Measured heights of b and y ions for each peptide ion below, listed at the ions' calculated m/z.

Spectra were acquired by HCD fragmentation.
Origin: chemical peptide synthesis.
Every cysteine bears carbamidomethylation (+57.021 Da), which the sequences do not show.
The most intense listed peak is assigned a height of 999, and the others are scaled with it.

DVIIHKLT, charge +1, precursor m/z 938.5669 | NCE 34
215.103	448	b2
328.187	999	b3
361.245	380	y3
441.271	235	b4
498.303	420	y4
578.330	371	b5
611.388	82	y5
706.425	467	b6
724.472	16	y6
819.509	333	b7

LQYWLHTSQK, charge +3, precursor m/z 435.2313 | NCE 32
147.113	391	y1
242.150	361	b2
275.171	63	y2
300.659	136	y5++
357.201	160	y6++
362.203	322	y3
405.213	52	b3
421.221	27	b6++
450.240	277	y7++
463.251	615	y4
531.772	321	y8++
579.291	31	b9++
600.310	999	y5
713.394	885	y6
899.473	383	y7
1062.537	34	y8

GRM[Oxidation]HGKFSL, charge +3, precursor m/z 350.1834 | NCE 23
110.071	43	H immonium
132.102	639	y1
181.086	18	b3++
214.130	46	b2
219.134	168	y2
249.616	300	b4++
276.163	48	y5++
278.126	45	b5++
342.174	344	b6++
344.692	84	y6++
361.165	38	b3
366.202	57	y3
415.708	429	b7++
418.210	191	y7++
459.224	999	b8++
494.297	51	y4
498.224	65	b4
551.319	423	y5
555.246	63	b5
683.341	54	b6
688.378	29	y6

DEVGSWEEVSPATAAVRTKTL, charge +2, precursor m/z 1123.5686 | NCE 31
233.150	14	y2
245.077	348	b2
344.145	119	b3
361.245	32	y3
401.167	124	b4
462.292	23	y4
488.199	167	b5
564.840	18	y11++
608.356	20	y12++
618.393	174	y5
674.278	89	b6
717.462	109	y6
722.412	15	y14++
786.933	38	y15++
788.499	202	y7
803.321	144	b7
859.536	164	y8
879.973	74	y16++
923.489	57	y17++
932.363	164	b8
952.000	132	y18++
960.584	132	y9
1001.534	97	y19++
1007.497	15	b19++
1031.432	87	b9
1058.021	90	b20++
1066.055	55	y20++
1118.464	58	b10
1128.674	999	y11
1215.706	932	y12
1314.774	246	y13
1443.817	113	y14

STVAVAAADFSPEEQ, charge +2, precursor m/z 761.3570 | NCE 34
147.076	999	y1
189.087	52	b2
276.119	105	y2
288.155	133	b3
359.193	177	b4
405.162	25	y3
458.261	61	b5
502.214	528	y4
529.298	46	b6
589.246	112	y5
600.335	40	b7

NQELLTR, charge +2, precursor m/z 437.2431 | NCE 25
175.119	64	y1
243.109	297	b2
251.671	8	y4++
276.167	219	y2
372.151	116	b3
380.222	46	y6++
389.251	360	y3
485.235	28	b4
502.335	586	y4
598.320	5	b5
631.377	999	y5
759.436	38	y6

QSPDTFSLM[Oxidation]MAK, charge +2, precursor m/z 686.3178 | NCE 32
147.113	559	y1
216.098	705	b2
218.150	386	y2
313.151	49	b3
349.190	327	y3
472.733	46	y8++
496.226	383	y4
578.772	765	y10++
609.310	281	y5
622.289	104	y11++
696.342	999	y6
843.410	671	y7
944.458	624	y8
1059.485	383	y9
1156.538	930	y10
1243.570	85	y11

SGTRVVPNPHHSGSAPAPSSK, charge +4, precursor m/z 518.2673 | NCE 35
147.113	94	y1
209.618	116	y4++
234.145	102	y2
293.663	604	y6++
321.177	94	y3
349.203	93	b7++
418.230	999	y4
471.904	112	b14+++
489.267	238	y5
495.583	101	b15+++
501.278	138	b5
513.254	137	y11++
581.784	174	y12++
586.320	695	y6
591.810	206	b11++
600.346	391	b6
630.310	142	y13++
663.837	233	b13++
707.353	312	b14++
735.858	127	y15++
742.871	369	b15++
811.442	175	b8
1025.501	68	y11
1045.554	125	b10

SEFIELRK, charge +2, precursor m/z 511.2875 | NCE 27
147.113	44	y1
217.082	726	b2
273.174	3	y4++
303.214	49	y2
329.716	28	y5++
364.150	357	b3
403.250	999	y6++
416.298	192	y3
438.235	13	b7++
467.771	125	y7++
477.234	39	b4
545.341	562	y4
606.277	20	b5
658.425	460	y5
719.361	2	b6
805.493	570	y6
875.462	37	b7
934.536	7	y7

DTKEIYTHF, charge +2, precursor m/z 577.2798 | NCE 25
166.086	188	y1
303.145	300	y2
345.177	92	b3
404.193	140	y3
469.243	691	y7++
474.219	147	b4
494.740	479	b8++
519.766	999	y8++
567.256	303	y4
587.304	154	b5
680.340	342	y5
809.383	609	y6
851.415	148	b7
937.478	159	y7

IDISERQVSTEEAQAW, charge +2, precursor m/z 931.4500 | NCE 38
205.097	999	y1
229.118	482	b2
276.134	483	y2
342.202	92	b3
404.193	20	y3
429.234	51	b4
471.256	62	b8++
514.772	28	b9++
558.277	26	b5
565.296	18	b10++
629.817	18	b11++
694.339	22	b12++
714.378	335	b6
829.405	33	b15++
842.437	306	b7
941.505	434	b8
1028.537	230	b9
1129.585	152	b10
1258.627	384	b11
1304.623	16	y11
1387.670	470	b12
1458.707	170	b13
1520.698	20	y13
1586.766	48	b14
1657.803	14	b15

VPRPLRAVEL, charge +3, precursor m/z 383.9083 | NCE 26
132.102	150	y1
197.128	19	b2
261.145	5	y2
353.230	4	b3
360.237	16	b6++
395.756	46	b7++
445.290	142	b8++
477.298	16	y8++
509.811	687	b9++
525.825	999	y9++
797.488	32	y7

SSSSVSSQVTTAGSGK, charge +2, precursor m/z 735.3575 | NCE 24
147.113	16	y1
175.071	46	b2
204.134	65	y2
262.103	26	b3
291.166	40	y3
348.188	171	y4
349.135	84	b4
419.225	101	y5
448.204	174	b5
511.759	10	y11++
520.273	131	y6
535.236	77	b6
561.293	24	y12++
604.810	26	y13++
621.320	324	y7
648.326	120	y14++
691.842	10	y15++
720.389	214	y8
750.326	46	b8
848.447	167	y9
849.395	100	b9
935.479	338	y10
950.443	19	b10
1022.511	999	y11
1051.490	14	b11
1121.580	139	y12
1179.549	14	b13
1208.612	66	y13
1266.581	15	b14
1295.644	36	y14

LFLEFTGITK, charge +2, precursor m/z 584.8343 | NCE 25
147.113	48	y1
248.160	55	y2
261.160	892	b2
361.245	10	y3
374.244	130	b3
418.266	52	y4
454.758	156	y8++
503.286	54	b4
519.314	99	y5
528.292	98	y9++
650.355	18	b5
666.382	315	y6
751.403	16	b6
795.425	469	y7
908.509	999	y8
1055.577	138	y9